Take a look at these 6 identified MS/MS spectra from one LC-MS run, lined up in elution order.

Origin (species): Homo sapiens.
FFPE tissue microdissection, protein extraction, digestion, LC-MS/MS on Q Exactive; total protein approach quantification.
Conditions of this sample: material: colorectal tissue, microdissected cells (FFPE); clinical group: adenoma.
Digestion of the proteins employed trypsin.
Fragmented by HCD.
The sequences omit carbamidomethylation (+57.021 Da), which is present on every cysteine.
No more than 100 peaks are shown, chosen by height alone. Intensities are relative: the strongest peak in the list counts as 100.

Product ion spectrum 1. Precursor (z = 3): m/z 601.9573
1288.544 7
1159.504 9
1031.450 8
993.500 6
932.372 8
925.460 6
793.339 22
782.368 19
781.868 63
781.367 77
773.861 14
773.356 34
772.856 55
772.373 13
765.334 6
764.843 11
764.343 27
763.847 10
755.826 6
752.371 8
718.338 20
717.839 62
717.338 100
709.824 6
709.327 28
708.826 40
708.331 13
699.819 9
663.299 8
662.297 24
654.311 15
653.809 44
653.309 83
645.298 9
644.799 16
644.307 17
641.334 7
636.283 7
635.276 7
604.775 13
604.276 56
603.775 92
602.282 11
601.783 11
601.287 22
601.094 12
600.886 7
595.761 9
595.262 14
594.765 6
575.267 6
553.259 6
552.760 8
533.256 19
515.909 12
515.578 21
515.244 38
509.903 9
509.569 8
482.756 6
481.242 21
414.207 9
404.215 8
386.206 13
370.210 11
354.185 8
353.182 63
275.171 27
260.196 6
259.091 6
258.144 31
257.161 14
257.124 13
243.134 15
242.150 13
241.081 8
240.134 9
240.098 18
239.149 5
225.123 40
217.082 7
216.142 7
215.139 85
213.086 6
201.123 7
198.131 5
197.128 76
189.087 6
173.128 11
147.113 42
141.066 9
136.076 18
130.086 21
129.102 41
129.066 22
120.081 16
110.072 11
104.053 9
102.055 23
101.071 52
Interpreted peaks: [(147.113, "y(1) +K"), (275.171, "y(2) +Q"), (404.215, "y(3) +E"), (533.256, "y(4) +E"), (662.297, "y(5) +E"), (793.339, "y(6) +M"), (603.775, "y(9)²⁺ +REQ"), (653.309, "y(10)²⁺ +V"), (717.338, "y(11)²⁺ +Q"), (781.367, "y(12)²⁺ +Q"), (243.134, "b(2) +EL"), (129.102, "y(1)-H2O"), (130.086, "y(1)-NH3"), (257.161, "y(2)-H2O"), (258.144, "y(2)-NH3"), (386.206, "y(3)-H2O"), (515.244, "y(4)-H2O"), (594.765, "y(9)-H2O²⁺"), (595.262, "y(9)-NH3²⁺"), (644.307, "y(10)-H2O²⁺"), (644.799, "y(10)-NH3²⁺"), (708.331, "y(11)-H2O²⁺"), (708.826, "y(11)-NH3²⁺"), (772.856, "y(12)-NH3²⁺"), (225.123, "b(2)-H2O"), (353.182, "b(3)-H2O"), (481.242, "b(4)-H2O"), (102.055, "a(1)"), (215.139, "a(2)"), (241.081, "internal EE-H2O"), (242.150, "internal LQ"), (257.124, "internal QQ"), (259.091, "internal EE"), (370.210, "internal LQQ"), (414.207, "internal REQ"), (101.071, "imm. Q"), (104.053, "imm. M"), (216.142, "a(2)+i"), (354.185, "b(3)-H2O+i"), (595.761, "y(9)-NH3²⁺+i"), (604.276, "y(9)²⁺+i"), (604.775, "y(9)²⁺+2i"), (645.298, "y(10)-NH3²⁺+i"), (653.809, "y(10)²⁺+i"), (654.311, "y(10)²⁺+2i"), (663.299, "y(5)+i"), (709.327, "y(11)-NH3²⁺+i"), (709.824, "y(11)-NH3²⁺+2i"), (717.839, "y(11)²⁺+i"), (718.338, "y(11)²⁺+2i"), (773.356, "y(12)-NH3²⁺+i"), (773.861, "y(12)-NH3²⁺+2i"), (781.868, "y(12)²⁺+i"), (782.368, "y(12)²⁺+2i")]
Possible peptides:
* ELQQVREQMEEEQK (99%)
PTMs: none; Elemental formula: C73H122N22O29S; Error: +1.8 ppm; Observed mass: 1802.850 Da

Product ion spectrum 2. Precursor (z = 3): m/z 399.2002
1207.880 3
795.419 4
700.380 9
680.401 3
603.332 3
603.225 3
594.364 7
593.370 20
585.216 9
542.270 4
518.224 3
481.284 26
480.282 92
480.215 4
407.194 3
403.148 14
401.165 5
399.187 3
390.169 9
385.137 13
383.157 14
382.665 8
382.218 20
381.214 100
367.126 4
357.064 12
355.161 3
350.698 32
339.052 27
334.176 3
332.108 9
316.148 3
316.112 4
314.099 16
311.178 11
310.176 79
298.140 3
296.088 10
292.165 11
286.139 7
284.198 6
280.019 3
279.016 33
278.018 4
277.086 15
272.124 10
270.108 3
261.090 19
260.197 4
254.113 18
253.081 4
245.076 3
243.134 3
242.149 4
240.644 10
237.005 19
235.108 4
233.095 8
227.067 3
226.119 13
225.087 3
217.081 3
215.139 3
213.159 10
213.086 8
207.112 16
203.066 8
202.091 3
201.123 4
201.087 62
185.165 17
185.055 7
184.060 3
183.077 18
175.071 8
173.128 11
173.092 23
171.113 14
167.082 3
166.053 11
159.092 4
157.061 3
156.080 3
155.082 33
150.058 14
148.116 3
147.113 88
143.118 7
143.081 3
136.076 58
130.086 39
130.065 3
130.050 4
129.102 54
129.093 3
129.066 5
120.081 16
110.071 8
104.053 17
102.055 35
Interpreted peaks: [(147.113, "y(1) +K"), (310.176, "y(2) +Y"), (381.214, "y(3) +A"), (480.282, "y(4) +V"), (240.644, "y(4)²⁺"), (593.370, "y(5) +L"), (680.401, "y(6) +S"), (795.419, "y(7) +N(+0.98)"), (201.087, "b(2) +EA"), (272.124, "b(3) +A"), (401.165, "b(4) +E"), (603.225, "b(6) +N(+0.98)S"), (129.102, "y(1)-H2O"), (130.086, "y(1)-NH3"), (292.165, "y(2)-H2O"), (183.077, "b(2)-H2O"), (254.113, "b(3)-H2O"), (383.157, "b(4)-H2O"), (585.216, "b(6)-H2O"), (102.055, "a(1)"), (173.092, "a(2)"), (143.081, "internal AA"), (143.118, "internal VA-CO"), (171.113, "internal VA"), (173.128, "internal SL-CO"), (175.071, "internal N(+0.98)S-CO"), (185.055, "internal N(+0.98)S-H2O"), (185.165, "internal LV-CO"), (201.123, "internal SL"), (203.066, "internal N(+0.98)S"), (207.112, "internal AY-CO"), (213.159, "internal LV"), (217.081, "internal EN(+0.98)-CO"), (227.067, "internal EN(+0.98)-H2O"), (235.108, "internal AY"), (245.076, "internal EN(+0.98)"), (284.198, "internal LVA"), (298.140, "internal N(+0.98)SL-H2O"), (314.099, "internal EN(+0.98)S-H2O"), (316.112, "internal AEN(+0.98)"), (316.148, "internal N(+0.98)SL"), (332.108, "internal EN(+0.98)S"), (334.176, "internal VAY"), (403.148, "internal AEN(+0.98)S"), (136.076, "imm. Y"), (148.116, "y(1)+i"), (202.091, "b(2)+i"), (311.178, "y(2)+i"), (382.218, "y(3)+i"), (481.284, "y(4)+i")]
Possible peptides:
* EAAEN(+0.98)SLVAYK (99%)
PTMs: deamidation on N5; Elemental formula: C52H82N12O20; Error: +1.6 ppm; Observed mass: 1194.579 Da

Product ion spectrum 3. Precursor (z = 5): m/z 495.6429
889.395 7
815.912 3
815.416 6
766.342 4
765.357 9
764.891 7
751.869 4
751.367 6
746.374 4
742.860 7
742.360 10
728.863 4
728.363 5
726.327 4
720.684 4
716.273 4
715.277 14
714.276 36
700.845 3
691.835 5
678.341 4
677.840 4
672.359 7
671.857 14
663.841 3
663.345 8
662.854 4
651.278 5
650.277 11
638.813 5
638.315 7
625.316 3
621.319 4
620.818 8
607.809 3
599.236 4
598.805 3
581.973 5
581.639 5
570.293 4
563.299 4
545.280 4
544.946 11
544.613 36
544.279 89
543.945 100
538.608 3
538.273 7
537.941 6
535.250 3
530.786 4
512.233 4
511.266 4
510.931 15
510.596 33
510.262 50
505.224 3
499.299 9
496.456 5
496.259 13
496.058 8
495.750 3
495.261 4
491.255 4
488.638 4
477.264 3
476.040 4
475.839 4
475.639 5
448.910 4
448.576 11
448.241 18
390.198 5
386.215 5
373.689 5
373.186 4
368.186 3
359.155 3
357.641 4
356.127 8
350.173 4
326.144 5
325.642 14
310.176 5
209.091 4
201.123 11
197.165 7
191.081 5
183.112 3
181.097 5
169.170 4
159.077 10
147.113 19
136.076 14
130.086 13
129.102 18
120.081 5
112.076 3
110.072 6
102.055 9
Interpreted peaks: [(147.113, "y(1) +K"), (390.198, "y(3) +NE"), (505.224, "y(4) +D"), (671.857, "y(11)²⁺"), (448.241, "y(11)³⁺"), (491.255, "y(12)³⁺ +E"), (764.891, "y(13)²⁺ +G"), (510.262, "y(13)³⁺"), (815.416, "y(14)²⁺ +T"), (543.945, "y(14)³⁺"), (581.639, "y(15)³⁺ +I"), (537.941, "b(14)³⁺"), (129.102, "y(1)-H2O"), (130.086, "y(1)-NH3"), (662.854, "y(11)-H2O²⁺"), (663.345, "y(11)-NH3²⁺"), (209.091, "b(2)-H2O"), (356.127, "b(3)-H2O"), (714.276, "b(6)-H2O"), (357.641, "b(6)-H2O²⁺"), (102.055, "a(1)"), (159.077, "internal TG"), (359.155, "internal KDD"), (448.576, "y(11)³⁺+i"), (448.910, "y(11)³⁺+2i"), (510.596, "y(13)³⁺+i"), (510.931, "y(13)³⁺+2i"), (511.266, "y(13)³⁺+3i"), (538.273, "b(14)³⁺+i"), (538.608, "b(14)³⁺+2i"), (544.279, "y(14)³⁺+i"), (544.613, "y(14)³⁺+2i"), (544.946, "y(14)³⁺+3i"), (581.973, "y(15)³⁺+i"), (663.841, "y(11)-NH3²⁺+i"), (672.359, "y(11)²⁺+i"), (715.277, "b(6)-H2O+i"), (815.912, "y(14)²⁺+i")]
Possible peptides:
* EPM(+15.99)KDDITGEPLIRRSDDNEK (99%)
PTMs: oxidation on M3; Elemental formula: C101H168N30O40S; Error: +1.1 ppm; Observed mass: 2473.178 Da

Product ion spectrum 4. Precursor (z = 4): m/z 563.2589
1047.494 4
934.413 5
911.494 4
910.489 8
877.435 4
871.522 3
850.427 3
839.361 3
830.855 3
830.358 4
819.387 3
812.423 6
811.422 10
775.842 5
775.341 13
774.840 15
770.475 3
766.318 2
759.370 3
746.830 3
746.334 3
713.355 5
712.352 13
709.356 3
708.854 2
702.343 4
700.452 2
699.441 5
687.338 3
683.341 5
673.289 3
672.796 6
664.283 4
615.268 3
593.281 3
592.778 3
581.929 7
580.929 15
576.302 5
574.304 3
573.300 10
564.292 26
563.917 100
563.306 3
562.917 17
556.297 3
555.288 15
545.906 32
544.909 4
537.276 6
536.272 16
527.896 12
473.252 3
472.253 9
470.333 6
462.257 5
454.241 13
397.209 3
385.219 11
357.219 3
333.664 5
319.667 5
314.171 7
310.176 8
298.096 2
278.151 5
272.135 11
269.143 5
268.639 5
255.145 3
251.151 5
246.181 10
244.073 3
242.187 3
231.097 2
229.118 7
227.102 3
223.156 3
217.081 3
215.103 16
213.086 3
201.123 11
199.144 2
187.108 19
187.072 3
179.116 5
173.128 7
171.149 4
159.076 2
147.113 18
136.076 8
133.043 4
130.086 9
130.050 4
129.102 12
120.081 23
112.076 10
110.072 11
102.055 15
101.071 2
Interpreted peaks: [(147.113, "y(1) +K"), (246.181, "y(2) +V"), (462.257, "y(4) +SE"), (576.302, "y(5) +N"), (819.387, "y(7) +DQ"), (934.413, "y(8) +D"), (1047.494, "y(9) +L"), (592.778, "y(10)²⁺ +H"), (672.796, "y(11)²⁺ +C"), (746.334, "y(12)²⁺ +F"), (774.840, "y(13)²⁺ +G"), (839.361, "y(14)²⁺ +E"), (272.135, "b(2) +RD"), (385.219, "b(3) +I"), (472.253, "b(4) +S"), (573.300, "b(5) +T"), (702.343, "b(6) +E"), (759.370, "b(7) +G"), (129.102, "y(1)-H2O"), (130.086, "y(1)-NH3"), (687.338, "y(6)-NH3"), (664.283, "y(11)-NH3²⁺"), (830.358, "y(14)-H2O²⁺"), (454.241, "b(4)-H2O"), (555.288, "b(5)-H2O"), (278.151, "b(5)-H2O²⁺"), (101.071, "imm. Q"), (102.055, "imm. E"), (110.072, "imm. H"), (120.081, "imm. F"), (133.043, "imm. C(cam)"), (473.252, "b(4)+i"), (574.304, "b(5)+i"), (593.281, "y(10)²⁺+i"), (746.830, "y(12)²⁺+i"), (775.341, "y(13)²⁺+i"), (775.842, "y(13)²⁺+2i"), (830.855, "y(14)-H2O²⁺+i")]
Possible peptides:
* RDISTEGFCHLDDQNSEVK (99%)
PTMs: only the fixed ones; Elemental formula: C92H144N28O36S; Error: +2.1 ppm; Observed mass: 2249.006 Da
Probable co-eluting peptide: DVVVSVEYSK (2+, m/z 562.80): b(2) 215.103, b(3) 314.171, y(3) 397.209, y(6) 712.352, y(7) 811.422, y(8) 910.489

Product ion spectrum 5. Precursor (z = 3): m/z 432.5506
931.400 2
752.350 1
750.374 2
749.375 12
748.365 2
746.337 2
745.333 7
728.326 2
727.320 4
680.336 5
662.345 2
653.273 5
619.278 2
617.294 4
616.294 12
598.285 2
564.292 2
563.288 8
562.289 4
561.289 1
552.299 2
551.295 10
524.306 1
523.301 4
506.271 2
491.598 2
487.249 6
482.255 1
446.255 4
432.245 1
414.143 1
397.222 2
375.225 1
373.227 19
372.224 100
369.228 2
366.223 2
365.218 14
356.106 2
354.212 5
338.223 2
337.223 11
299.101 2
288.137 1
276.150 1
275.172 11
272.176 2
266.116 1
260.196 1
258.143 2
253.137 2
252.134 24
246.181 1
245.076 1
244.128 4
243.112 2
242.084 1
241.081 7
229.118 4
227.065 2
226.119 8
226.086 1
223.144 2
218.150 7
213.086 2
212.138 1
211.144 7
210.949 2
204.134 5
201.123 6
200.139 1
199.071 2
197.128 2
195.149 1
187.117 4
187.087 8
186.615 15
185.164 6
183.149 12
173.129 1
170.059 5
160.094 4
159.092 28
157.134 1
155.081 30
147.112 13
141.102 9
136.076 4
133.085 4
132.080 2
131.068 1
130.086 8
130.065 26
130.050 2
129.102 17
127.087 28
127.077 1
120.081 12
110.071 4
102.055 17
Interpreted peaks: [(147.112, "y(1) +K"), (218.150, "y(2) +A"), (275.172, "y(3) +G"), (372.224, "y(4) +P"), (186.615, "y(4)²⁺"), (487.249, "y(5) +D"), (244.128, "y(5)²⁺"), (616.294, "y(6) +E"), (745.333, "y(7) +E"), (155.081, "b(2) +GP"), (252.134, "b(3) +P"), (365.218, "b(4) +L"), (551.295, "b(5) +W"), (680.336, "b(6) +E"), (129.102, "y(1)-H2O"), (130.086, "y(1)-NH3"), (200.139, "y(2)-H2O"), (201.123, "y(2)-NH3"), (258.143, "y(3)-NH3"), (354.212, "y(4)-H2O"), (598.285, "y(6)-H2O"), (727.320, "y(7)-H2O"), (127.087, "a(2)"), (337.223, "a(4)"), (523.301, "a(5)"), (183.149, "internal PL-CO"), (211.144, "internal PL"), (213.086, "internal DP"), (226.119, "internal PGA"), (227.065, "internal ED-H2O"), (245.076, "internal ED"), (397.222, "internal PLW"), (102.055, "imm. E"), (159.092, "imm. W"), (160.094, "imm. W+i"), (187.117, "y(4)²⁺+i"), (253.137, "b(3)+i"), (338.223, "a(4)+i"), (366.223, "b(4)+i"), (373.227, "y(4)+i"), (524.306, "a(5)+i"), (552.299, "b(5)+i"), (617.294, "y(6)+i"), (728.326, "y(7)-H2O+i"), (746.337, "y(7)+i")]
Possible peptides:
* GPPLWEEDPGAK (90%)
PTMs: none; Elemental formula: C59H86N14O19; Error: +8.2 ppm; Observed mass: 1294.630 Da

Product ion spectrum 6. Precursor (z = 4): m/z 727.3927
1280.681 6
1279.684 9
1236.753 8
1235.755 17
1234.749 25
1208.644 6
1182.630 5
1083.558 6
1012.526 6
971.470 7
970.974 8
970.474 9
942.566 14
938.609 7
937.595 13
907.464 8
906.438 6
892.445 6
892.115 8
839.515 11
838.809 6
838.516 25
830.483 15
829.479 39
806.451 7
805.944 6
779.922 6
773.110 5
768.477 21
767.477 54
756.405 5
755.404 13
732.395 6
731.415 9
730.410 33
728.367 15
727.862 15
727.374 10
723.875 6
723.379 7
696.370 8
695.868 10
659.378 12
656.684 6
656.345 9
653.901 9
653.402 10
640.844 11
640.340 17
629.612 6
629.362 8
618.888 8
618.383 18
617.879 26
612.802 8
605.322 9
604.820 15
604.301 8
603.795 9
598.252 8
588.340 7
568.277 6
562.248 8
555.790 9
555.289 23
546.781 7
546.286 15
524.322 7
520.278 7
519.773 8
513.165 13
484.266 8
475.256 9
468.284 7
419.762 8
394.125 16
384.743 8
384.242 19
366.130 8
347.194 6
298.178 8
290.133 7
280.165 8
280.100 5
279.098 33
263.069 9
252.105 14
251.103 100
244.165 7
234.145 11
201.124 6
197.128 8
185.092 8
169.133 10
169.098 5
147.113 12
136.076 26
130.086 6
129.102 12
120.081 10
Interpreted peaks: [(147.113, "y(1) +K"), (244.165, "y(2) +P"), (767.477, "y(7)"), (384.242, "y(7)²⁺"), (838.516, "y(8) +A"), (419.762, "y(8)²⁺"), (937.595, "y(9) +V"), (1234.749, "y(12) +PSL"), (617.879, "y(12)²⁺"), (653.402, "y(13)²⁺ +A"), (773.110, "y(23)³⁺"), (279.098, "b(2) +DY"), (394.125, "b(3) +D"), (129.102, "y(1)-H2O"), (130.086, "y(1)-NH3"), (251.103, "a(2)"), (366.130, "a(3)"), (280.165, "internal PSL-H2O"), (298.178, "internal PSL"), (468.284, "internal PSLVA"), (524.322, "internal PALNK"), (136.076, "imm. Y"), (252.105, "a(2)+i"), (280.100, "b(2)+i"), (384.743, "y(7)²⁺+i"), (618.383, "y(12)²⁺+i"), (618.888, "y(12)²⁺+2i"), (653.901, "y(13)²⁺+i"), (768.477, "y(7)+i"), (839.515, "y(8)+i"), (1235.755, "y(12)+i"), (1236.753, "y(12)+2i")]
Possible peptides:
* DYDPVAARQGQETAVAPSLVAPALNKPK (90%)
PTMs: none; Elemental formula: C128H208N36O41; Error: +4.1 ppm; Observed mass: 2905.542 Da